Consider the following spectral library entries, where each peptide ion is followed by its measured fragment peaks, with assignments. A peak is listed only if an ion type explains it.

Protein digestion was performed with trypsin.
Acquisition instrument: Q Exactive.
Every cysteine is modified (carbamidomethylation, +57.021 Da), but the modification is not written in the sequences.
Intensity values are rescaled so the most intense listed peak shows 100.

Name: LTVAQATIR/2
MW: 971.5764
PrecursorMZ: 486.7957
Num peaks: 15
143.118 28 internal VA-CO
171.113 17 internal VA
173.128 23 internal TV-CO
175.119 24 y1
187.144 38 a2
197.129 33 b2-H2O
201.123 15 internal TV
215.139 37 b2
288.203 2 y2
296.197 24 b3-H2O
389.250 10 y3
588.346 46 y5
659.383 100 y6
758.452 90 y7
859.504 20 y8
Assignment confidence: secure, 99%